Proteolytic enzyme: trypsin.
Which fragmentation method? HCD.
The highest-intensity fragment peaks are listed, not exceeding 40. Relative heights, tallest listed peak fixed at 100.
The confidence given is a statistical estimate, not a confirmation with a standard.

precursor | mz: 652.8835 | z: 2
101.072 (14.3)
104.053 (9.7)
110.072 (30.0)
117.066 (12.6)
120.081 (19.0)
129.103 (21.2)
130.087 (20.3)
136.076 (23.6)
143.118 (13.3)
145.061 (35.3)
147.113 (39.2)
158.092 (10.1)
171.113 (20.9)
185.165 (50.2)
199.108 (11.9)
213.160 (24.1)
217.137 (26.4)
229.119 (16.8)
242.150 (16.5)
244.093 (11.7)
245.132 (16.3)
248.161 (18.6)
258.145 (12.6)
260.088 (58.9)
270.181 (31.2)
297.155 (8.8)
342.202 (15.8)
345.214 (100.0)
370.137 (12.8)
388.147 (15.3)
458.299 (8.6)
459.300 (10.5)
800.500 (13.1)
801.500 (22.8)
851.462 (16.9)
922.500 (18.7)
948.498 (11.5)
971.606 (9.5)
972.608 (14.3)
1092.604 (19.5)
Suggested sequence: VLGLAFQSTLQK - 90%
Modifications: none
Formula: C60H101N15O17
Mass error: +1.9 ppm
Backbone bonds with an ion: 5 of 11
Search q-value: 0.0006
Annotated peaks: y1 147.11, y7 851.46, y8 922.50, y10 1092.60, b2 213.16, b3 270.18, y1-H2O 129.10, y1-NH3 130.09, y2-NH3 258.15, a2 185.17, internal GLA 242.15, imm Q 101.07, imm F 120.08